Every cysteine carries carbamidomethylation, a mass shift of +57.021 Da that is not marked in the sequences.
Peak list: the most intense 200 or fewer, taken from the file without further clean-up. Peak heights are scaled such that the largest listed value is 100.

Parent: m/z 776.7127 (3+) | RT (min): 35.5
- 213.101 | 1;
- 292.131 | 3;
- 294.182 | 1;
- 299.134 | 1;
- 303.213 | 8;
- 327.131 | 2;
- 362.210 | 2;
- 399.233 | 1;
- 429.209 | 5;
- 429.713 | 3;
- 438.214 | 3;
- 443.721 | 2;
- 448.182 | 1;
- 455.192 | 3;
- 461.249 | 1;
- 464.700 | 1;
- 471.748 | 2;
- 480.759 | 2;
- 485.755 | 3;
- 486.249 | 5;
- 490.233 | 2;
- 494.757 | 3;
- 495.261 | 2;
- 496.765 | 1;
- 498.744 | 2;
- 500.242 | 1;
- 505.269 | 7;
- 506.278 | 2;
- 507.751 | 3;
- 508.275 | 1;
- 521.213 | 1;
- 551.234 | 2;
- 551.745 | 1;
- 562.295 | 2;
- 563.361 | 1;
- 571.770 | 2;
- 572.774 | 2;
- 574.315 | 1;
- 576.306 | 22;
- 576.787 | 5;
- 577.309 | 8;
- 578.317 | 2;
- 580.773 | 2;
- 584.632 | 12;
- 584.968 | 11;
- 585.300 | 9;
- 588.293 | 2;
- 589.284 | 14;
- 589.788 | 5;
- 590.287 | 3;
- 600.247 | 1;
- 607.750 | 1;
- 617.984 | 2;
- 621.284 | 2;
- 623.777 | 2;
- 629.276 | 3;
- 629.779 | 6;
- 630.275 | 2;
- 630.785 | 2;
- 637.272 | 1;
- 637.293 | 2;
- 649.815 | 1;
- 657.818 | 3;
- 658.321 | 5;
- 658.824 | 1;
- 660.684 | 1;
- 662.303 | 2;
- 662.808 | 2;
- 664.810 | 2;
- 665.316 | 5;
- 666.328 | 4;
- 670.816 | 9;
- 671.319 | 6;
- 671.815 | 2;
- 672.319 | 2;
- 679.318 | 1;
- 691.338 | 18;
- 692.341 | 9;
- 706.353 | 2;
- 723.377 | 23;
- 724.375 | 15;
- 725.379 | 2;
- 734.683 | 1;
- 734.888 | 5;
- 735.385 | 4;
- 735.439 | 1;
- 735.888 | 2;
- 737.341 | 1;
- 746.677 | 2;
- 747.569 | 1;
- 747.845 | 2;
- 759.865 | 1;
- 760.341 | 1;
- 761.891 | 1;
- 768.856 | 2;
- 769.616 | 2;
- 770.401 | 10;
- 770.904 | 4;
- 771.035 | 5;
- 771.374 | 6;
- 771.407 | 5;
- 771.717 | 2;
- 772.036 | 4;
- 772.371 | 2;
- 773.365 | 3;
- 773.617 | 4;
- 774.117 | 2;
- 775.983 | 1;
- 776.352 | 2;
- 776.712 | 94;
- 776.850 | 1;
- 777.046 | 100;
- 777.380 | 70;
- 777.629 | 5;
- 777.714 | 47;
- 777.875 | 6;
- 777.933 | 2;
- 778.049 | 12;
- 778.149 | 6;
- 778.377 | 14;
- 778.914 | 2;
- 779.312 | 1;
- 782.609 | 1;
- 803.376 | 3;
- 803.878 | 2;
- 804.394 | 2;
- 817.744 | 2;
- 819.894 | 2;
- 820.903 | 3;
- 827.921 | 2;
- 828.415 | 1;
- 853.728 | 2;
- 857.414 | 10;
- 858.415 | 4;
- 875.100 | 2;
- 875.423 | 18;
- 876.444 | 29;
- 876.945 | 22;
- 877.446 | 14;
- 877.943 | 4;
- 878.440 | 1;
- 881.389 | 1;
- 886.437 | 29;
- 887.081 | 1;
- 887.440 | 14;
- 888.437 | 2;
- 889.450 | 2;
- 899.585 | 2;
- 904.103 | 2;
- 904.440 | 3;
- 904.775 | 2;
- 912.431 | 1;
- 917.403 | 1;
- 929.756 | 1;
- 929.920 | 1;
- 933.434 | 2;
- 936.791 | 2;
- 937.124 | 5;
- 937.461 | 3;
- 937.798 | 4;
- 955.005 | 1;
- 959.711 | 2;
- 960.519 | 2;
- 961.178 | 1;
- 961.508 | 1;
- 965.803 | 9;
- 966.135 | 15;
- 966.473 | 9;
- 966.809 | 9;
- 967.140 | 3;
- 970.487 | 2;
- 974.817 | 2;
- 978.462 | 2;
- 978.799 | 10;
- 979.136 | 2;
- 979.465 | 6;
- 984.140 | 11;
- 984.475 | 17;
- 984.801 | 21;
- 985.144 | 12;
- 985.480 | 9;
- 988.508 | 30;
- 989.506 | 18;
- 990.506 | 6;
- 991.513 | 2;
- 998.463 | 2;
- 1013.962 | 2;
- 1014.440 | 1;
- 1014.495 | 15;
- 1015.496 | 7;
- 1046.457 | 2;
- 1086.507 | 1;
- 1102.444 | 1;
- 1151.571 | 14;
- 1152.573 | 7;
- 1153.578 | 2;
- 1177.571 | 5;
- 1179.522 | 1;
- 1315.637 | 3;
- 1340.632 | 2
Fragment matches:
303.213	y2
327.131	internal-YY
399.233	b3
429.209	b7-H2O^2
429.713	b7-H2O^2 13C
438.214	b7^2
443.721	y7^2
455.192	internal-YYQ
485.755	b8-H2O^2
486.249	b8-NH3^2
494.757	b8^2
495.261	b8^2 13C
498.744	y8-H2O^2
505.269	y4
506.278	y4 13C
507.751	y8^2
562.295	b4
576.306	y5
577.309	y5 13C
578.317	y5 13C2
580.773	y9-NH3^2
589.284	y9^2
589.788	y9^2 13C
590.287	y9^2 13C2
657.818	b10^2
662.303	y10-NH3^2
662.808	y10-NH3^2 13C
670.816	y10^2
671.319	y10^2 13C
671.815	y10^2 13C2
672.319	y10^2 13C3
691.338	b5
692.341	b5 13C
706.353	y6-NH3
723.377	y6
724.375	y6 13C
725.379	y6 13C2
771.035	precursor-NH3^3
771.374	precursor-NH3^3 13C
776.712	precursor^3
777.046	precursor^3 13C
777.380	precursor^3 13C2
777.714	precursor^3 13C3
803.376	b12^2
803.878	b12^2 13C
857.414	b7-H2O
858.415	b7-H2O 13C
875.423	b7
886.437	y7
887.440	y7 13C
888.437	y7 13C2
912.431	b14^2
970.487	b8-H2O
988.508	b8
989.506	b8 13C
990.506	b8 13C2
991.513	b8 13C3
1014.495	y8
1015.496	y8 13C
1086.507	y17^2
1151.571	b9
1152.573	b9 13C
1153.578	b9 13C2
1177.571	y9
1340.632	y10
Peptide: RIEYEPSIYYQYFASDKR (very strong, 99%)
Mods: none; Formula: C108H154N26O32; Error: -2.6 ppm; Explained intensity: 59%; Order taken from the database: I2-E3, P6-S7, S15-D16, K17-R18

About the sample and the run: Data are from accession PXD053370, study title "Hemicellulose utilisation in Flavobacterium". The sample derives from Flavobacterium sp. F52. Conditions of this sample: strain: DSM2064 (UW101); material: whole cells; medium: minimal A medium with xyloglucan. Digestion enzyme: trypsin. The instrument in this experiment was Orbitrap Fusion.